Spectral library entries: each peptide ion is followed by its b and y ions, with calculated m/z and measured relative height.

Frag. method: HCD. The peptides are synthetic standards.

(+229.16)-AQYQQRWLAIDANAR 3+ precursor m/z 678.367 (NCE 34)
175.119: 60 "y1"; 246.156: 6 "y2"
301.207: 18 "b1"; 360.199: 5 "y3"
429.266: 39 "b2"; 431.236: 100 "y4"
502.777: 23 "b6^2"; 546.263: 19 "y5"
592.329: 27 "b3"; 593.328: 8 "y10^2"
595.817: 9 "b7^2"; 652.359: 18 "b8^2"
659.347: 16 "y6"; 687.878: 30 "b9^2"
720.388: 24 "b4"; 721.387: 12 "y12^2"
730.384: 43 "y7"; 744.420: 11 "b10^2"
801.933: 67 "b11^2"; 802.918: 28 "y13^2"
837.452: 9 "b12^2"; 843.468: 28 "y8"
848.446: 12 "b5"; 866.948: 5 "y14^2"
894.473: 19 "b13^2"; 929.992: 12 "b14^2"
1029.548: 29 "y9"; 1374.748: 5 "b9"
1673.896: 2 "b12"

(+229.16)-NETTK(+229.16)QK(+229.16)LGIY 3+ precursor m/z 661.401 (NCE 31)
182.081: 15 "y1"; 344.213: 41 "b1"
473.256: 63 "b2"; 516.808: 48 "b5^2"
574.303: 19 "b3"; 580.837: 41 "b6^2"
654.426: 33 "y7^2"; 675.351: 11 "b4"
704.950: 30 "y8^2"; 755.474: 100 "y9^2"
759.466: 15 "b7^2"; 816.008: 11 "b8^2"
819.995: 74 "y10^2"; 844.519: 44 "b9^2"
950.587: 44 "y6"; 1307.845: 11 "y7"

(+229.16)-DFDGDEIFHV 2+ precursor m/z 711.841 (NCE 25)
255.145: 72 "y2"; 345.197: 5 "b1"
402.214: 23 "y3"; 492.266: 2 "b2"
515.298: 4 "y4"; 607.292: 15 "b3"
644.340: 8 "y5"; 653.301: 100 "b9^2"
779.341: 15 "b5"; 816.389: 8 "y7"
908.383: 21 "b6"; 1021.468: 34 "b7"
1168.536: 61 "b8"

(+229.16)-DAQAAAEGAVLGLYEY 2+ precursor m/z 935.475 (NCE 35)
182.081: 7 "y1"; 311.124: 5 "y2"
345.197: 5 "b1"; 416.234: 4 "b2"
474.187: 5 "y3"; 544.293: 16 "b3"
615.330: 23 "b4"; 686.367: 56 "b5"
757.404: 37 "b6"; 886.447: 28 "b7"
943.468: 28 "b8"; 1014.505: 100 "b9"
1113.574: 44 "b10"; 1226.658: 14 "b11"
1283.679: 23 "b12"; 1396.763: 7 "b13"

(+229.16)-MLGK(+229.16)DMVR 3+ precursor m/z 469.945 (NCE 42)
175.119: 64 "y1"; 203.118: 9 "y3^2"
274.187: 5 "y2"; 361.211: 24 "b1"
405.228: 43 "y3"; 444.791: 11 "b4^2"
467.771: 5 "y6^2"; 474.295: 9 "b2"
502.304: 100 "b5^2"; 520.255: 4 "y4"
524.313: 9 "y7^2"; 531.316: 6 "b3"
567.824: 13 "b6^2"; 1047.618: 2 "y7"

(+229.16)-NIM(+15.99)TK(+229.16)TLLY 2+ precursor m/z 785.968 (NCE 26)
344.213: 7 "b1"; 457.297: 9 "b2"
531.823: 5 "b5^2"; 582.347: 12 "b6^2"
604.333: 4 "b3"; 638.889: 53 "b7^2"
695.431: 100 "b8^2"; 705.380: 1 "b4"
866.555: 6 "y5"; 967.603: 5 "y6"
1114.638: 5 "y7"; 1227.722: 4 "y8"